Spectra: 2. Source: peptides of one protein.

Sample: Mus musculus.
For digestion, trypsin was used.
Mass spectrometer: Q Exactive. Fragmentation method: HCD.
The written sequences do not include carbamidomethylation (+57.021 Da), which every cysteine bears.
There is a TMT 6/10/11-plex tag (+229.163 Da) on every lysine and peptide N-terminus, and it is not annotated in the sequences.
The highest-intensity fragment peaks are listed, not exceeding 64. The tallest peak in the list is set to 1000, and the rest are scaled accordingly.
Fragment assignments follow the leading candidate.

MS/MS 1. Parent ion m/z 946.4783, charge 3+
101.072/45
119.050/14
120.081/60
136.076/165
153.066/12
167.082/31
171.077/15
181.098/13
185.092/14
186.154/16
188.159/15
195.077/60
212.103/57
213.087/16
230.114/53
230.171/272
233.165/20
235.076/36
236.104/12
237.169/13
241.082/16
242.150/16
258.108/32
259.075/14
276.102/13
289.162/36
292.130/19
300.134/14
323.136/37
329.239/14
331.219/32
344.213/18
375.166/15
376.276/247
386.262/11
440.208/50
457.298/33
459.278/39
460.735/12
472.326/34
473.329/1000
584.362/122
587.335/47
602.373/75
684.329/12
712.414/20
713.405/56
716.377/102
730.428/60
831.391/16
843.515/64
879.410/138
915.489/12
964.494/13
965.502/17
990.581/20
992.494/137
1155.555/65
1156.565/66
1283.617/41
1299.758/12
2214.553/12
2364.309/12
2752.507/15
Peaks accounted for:
- 376.276: y(1)
- 473.329: y(2)
- 237.169: y(2)²⁺
- 602.373: y(3)
- 730.428: y(4)
- 843.515: y(5)
- 990.581: y(6)
- 331.219: b(1)
- 459.278: b(2)
- 587.335: b(3)
- 716.377: b(4)
- 879.410: b(5)
- 992.494: b(6)
- 1155.555: b(7)
- 1283.617: b(8)
- 584.362: y(3)-H2O
- 712.414: y(4)-H2O
- 713.405: y(4)-NH3
- 964.494: a(6)
- 212.103: int QT-H2O
- 230.114: int QT
- 235.076: int M[Oxidation]S
- 242.150: int IQ
- 258.108: int QE
- 276.102: int QM[Oxidation]
- 292.130: int YQ
- 101.072: imm. Q
- 120.081: imm. F
- 136.076: imm. Y
- 230.171: tag ion
- 1156.565: b(7)+i
Best hit: TQQEM[Dioxidation]LYQTQM[Oxidation]STFIQEPK - 90%

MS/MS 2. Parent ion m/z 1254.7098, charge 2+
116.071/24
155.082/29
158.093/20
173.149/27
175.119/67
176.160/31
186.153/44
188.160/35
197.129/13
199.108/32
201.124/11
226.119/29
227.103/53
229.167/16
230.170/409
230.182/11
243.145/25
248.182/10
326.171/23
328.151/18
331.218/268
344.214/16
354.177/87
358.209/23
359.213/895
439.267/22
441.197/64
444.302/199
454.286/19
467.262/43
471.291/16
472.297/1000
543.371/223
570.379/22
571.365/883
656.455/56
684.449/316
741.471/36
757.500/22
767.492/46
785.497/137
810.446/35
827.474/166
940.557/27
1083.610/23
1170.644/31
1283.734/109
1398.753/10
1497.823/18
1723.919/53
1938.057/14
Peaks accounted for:
- 175.119: y(1)
- 827.474: y(8)
- 940.557: y(9)
- 1083.610: y(10)
- 1170.644: y(11)
- 1283.734: y(12)
- 1398.753: y(13)
- 1497.823: y(14)
- 1723.919: y(16)
- 1938.057: y(18)
- 359.213: b(1)
- 472.297: b(2)
- 571.365: b(3)
- 684.449: b(4)
- 785.497: b(5)
- 158.093: y(1)-NH3
- 810.446: y(8)-NH3
- 454.286: b(2)-H2O
- 767.492: b(5)-H2O
- 331.218: a(1)
- 444.302: a(2)
- 543.371: a(3)
- 656.455: a(4)
- 757.500: a(5)
- 155.082: int PG
- 199.108: int TP
- 201.124: int LS
- 226.119: int PGA
- 227.103: int PE
- 326.171: int PEV
- 328.151: int TPE
- 354.177: int PGAQ
- 441.197: int PEVD
- 467.262: int PGAQI
- 230.170: tag ion
Best hit: ELVITPEVDLSE[Methyl]IPGAQISVR - 90%

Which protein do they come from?
Titin (Ttn, A2ASS6).